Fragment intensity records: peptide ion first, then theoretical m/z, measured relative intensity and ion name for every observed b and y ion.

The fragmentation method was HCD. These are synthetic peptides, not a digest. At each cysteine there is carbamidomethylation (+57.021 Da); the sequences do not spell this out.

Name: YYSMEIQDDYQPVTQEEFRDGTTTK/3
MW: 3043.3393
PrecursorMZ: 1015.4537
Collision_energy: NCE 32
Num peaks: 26
147.11 148 y1
248.16 120 y2
327.13 480 b2
349.21 91 y3
414.17 560 b3
507.28 274 y5
622.30 71 y6
674.25 112 b5
706.84 93 y12(2+)
778.41 151 y7
804.90 896 y14(2+)
868.93 120 y15(2+)
925.47 183 y8
950.46 244 y16(2+)
1007.97 187 y17(2+)
1054.52 128 y9
1065.48 284 y18(2+)
1129.51 355 y19(2+)
1183.56 200 y10
1186.06 277 y20(2+)
1250.58 141 y21(2+)
1311.62 144 y11
1316.10 114 y22(2+)
1412.67 391 y12
1511.73 72 y13
1608.79 999 y14

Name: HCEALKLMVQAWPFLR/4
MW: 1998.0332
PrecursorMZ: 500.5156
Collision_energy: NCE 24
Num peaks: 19
175.12 26 y1
266.67 211 y4(2+)
359.71 21 y5(2+)
404.21 34 b10(3+)
426.72 13 b7(2+)
427.89 25 b11(3+)
435.27 57 y3
489.91 69 b12(3+)
492.24 48 b8(2+)
498.18 15 b4
532.32 999 y4
541.78 89 b9(2+)
605.81 148 b10(2+)
611.26 126 b5
641.33 615 b11(2+)
718.40 54 y5
734.37 51 b12(2+)
739.36 13 b6
789.44 41 y6

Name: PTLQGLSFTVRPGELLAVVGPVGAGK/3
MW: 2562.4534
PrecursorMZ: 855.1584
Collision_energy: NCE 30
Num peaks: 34
147.11 25 y1
199.11 151 b2
204.13 49 y2
275.17 25 y3
312.19 53 b3
332.19 97 y4
440.25 92 b4
497.27 18 b5
528.31 62 y6
585.34 125 y7
600.84 38 b11(2+)
610.36 40 b6
684.40 77 y8
697.39 18 b7
742.40 29 b14(2+)
760.45 34 y16(2+)
783.47 37 y9
798.94 39 b15(2+)
809.99 32 y17(2+)
854.51 126 y10
855.48 999 b16(2+)
860.51 54 y18(2+)
891.00 56 b17(2+)
934.04 80 y19(2+)
940.54 43 b18(2+)
977.56 245 y20(2+)
990.07 35 b19(2+)
1018.58 48 b20(2+)
1034.10 53 y21(2+)
1062.61 396 y22(2+)
1126.64 158 y23(2+)
1183.18 108 y24(2+)
1233.71 75 y25(2+)
1363.79 27 y15

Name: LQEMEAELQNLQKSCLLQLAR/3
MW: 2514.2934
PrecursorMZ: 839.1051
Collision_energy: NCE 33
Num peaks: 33
175.12 180 y1
242.15 999 b2
246.16 110 y2
359.24 135 y3
371.19 477 b3
487.30 203 y4
502.23 34 b4
544.82 70 y9(2+)
600.38 169 y5
608.85 21 y10(2+)
631.28 27 b5
665.39 47 y11(2+)
702.31 36 b6
713.47 89 y6
722.41 107 y12(2+)
786.44 154 y13(2+)
831.36 40 b7
842.98 278 y14(2+)
873.50 180 y7
907.50 224 y15(2+)
943.02 393 y16(2+)
960.53 506 y8
1007.54 319 y17(2+)
1073.06 315 y18(2+)
1088.62 323 y9
1137.58 526 y19(2+)
1186.54 18 b10
1201.61 25 y20(2+)
1216.68 310 y10
1329.77 132 y11
1443.81 190 y12
1571.87 113 y13
1684.95 27 y14

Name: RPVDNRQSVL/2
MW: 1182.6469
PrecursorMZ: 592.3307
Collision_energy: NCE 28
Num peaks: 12
132.10 30 y1
353.23 40 b3
369.70 86 b6(2+)
433.73 46 b7(2+)
468.26 900 b4
477.25 131 b8(2+)
514.28 35 y9(2+)
526.78 184 b9(2+)
602.36 30 y5
716.40 999 y6
831.43 32 y7
1027.55 346 y9

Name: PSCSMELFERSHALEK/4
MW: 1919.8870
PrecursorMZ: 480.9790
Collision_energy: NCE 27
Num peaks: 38
147.11 102 y1
185.09 52 b2
230.64 6 y4(2+)
276.16 60 y2
280.83 23 y7(3+)
299.17 8 y5(2+)
345.12 43 b3
372.86 99 y9(3+)
389.24 57 y3
410.56 200 y10(3+)
420.74 35 y7(2+)
432.15 329 b4
453.57 23 y11(3+)
460.28 87 y4
485.26 218 y8(2+)
487.88 49 b12(3+)
497.25 20 y12(3+)
511.56 26 b13(3+)
526.26 22 y13(3+)
549.25 9 b14(3+)
558.79 999 y9(2+)
563.20 146 b5
579.61 105 y14(3+)
592.27 40 b15(3+)
597.34 15 y5
608.62 67 y15(3+)
615.34 701 y10(2+)
662.79 18 b11(2+)
679.86 447 y11(2+)
684.37 10 y6
692.24 279 b6
731.32 22 b12(2+)
745.38 108 y12(2+)
766.83 15 b13(2+)
788.89 210 y13(2+)
805.32 27 b7
868.91 7 y14(2+)
1116.58 6 y9